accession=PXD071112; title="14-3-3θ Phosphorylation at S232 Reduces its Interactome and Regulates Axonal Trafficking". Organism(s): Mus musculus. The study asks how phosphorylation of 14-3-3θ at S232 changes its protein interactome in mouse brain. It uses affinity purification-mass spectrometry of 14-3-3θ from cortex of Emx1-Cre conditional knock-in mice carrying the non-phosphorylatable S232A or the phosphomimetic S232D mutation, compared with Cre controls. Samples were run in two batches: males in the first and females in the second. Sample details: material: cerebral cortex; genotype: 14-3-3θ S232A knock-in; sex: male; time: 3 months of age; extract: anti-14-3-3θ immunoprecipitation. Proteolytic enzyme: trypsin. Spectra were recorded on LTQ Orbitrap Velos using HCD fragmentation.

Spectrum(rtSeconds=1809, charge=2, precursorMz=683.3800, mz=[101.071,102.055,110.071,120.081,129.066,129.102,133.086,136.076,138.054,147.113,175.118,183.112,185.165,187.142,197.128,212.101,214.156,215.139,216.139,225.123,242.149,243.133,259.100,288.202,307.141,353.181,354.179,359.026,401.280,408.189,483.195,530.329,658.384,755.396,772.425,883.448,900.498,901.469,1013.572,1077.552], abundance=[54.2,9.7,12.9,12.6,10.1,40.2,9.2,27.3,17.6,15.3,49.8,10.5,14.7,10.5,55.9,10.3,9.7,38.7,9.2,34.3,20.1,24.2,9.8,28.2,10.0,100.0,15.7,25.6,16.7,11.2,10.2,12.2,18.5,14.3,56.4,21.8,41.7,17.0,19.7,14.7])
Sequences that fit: {"(-17.03)-QLQLQNQEILR": "99%"}
Mods: cyclisation to pyroglutamate on the N-terminus
Monoisotopic mass: 1364.7412 Da
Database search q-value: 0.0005
Assigned peaks: 175.118 is y1, 288.202 is y2, 401.280 is y3, 530.329 is y4, 658.384 is y5, 772.425 is y6, 900.498 is y7, 1013.572 is y8, 225.123 is b2, 353.181 is b3, 755.396 is y6-NH3, 197.128 is a2, 214.156 is LQ-CO internal, 215.139 is EI-CO internal, 242.149 is LQ internal, 243.133 is EI internal, 101.071 is immonium Q, 102.055 is immonium E